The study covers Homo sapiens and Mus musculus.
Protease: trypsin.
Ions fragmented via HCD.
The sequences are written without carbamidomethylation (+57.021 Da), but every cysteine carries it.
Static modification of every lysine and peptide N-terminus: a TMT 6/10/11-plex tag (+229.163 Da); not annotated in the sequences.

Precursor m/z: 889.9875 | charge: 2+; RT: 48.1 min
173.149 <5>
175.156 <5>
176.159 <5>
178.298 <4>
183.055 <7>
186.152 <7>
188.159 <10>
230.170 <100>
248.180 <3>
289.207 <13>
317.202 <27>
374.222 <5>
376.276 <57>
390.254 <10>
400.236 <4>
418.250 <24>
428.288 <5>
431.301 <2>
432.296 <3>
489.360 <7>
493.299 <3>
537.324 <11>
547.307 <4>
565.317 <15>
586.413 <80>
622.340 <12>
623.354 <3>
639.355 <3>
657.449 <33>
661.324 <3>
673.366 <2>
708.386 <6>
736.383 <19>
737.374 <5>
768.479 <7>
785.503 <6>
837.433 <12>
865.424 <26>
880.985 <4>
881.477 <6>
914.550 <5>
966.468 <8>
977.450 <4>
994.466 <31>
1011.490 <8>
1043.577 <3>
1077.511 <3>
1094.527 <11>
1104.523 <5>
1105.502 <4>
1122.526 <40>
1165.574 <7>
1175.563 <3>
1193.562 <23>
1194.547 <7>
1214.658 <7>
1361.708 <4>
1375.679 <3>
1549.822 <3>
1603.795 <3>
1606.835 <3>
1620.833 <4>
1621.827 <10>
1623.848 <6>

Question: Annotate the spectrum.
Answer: 376.276 -> y1, 489.360 -> y2, 586.413 -> y3, 657.449 -> y4, 785.503 -> y5, 914.550 -> y6, 1214.658 -> y9, 317.202 -> b1, 418.250 -> b2, 565.317 -> b3, 622.340 -> b4, 736.383 -> b5, 865.424 -> b6, 994.466 -> b7, 1122.526 -> b8, 1193.562 -> b9, 768.479 -> y5-NH3, 400.236 -> b2-H2O, 547.307 -> b3-H2O, 977.450 -> b7-NH3, 1104.523 -> b8-H2O, 1105.502 -> b8-NH3, 1175.563 -> b9-H2O, 289.207 -> a1, 390.254 -> a2, 537.324 -> a3, 708.386 -> a5, 837.433 -> a6, 966.468 -> a7, 1094.527 -> a8, 1165.574 -> a9, 880.985 -> p-H2O^2, 881.477 -> p-NH3^2, 230.170 -> cleaved tag

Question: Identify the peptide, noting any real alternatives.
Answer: STFGNEEQAPLK (99%)

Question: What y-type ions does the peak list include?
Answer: y1, y2, y3, y4, y5, y6 and y9.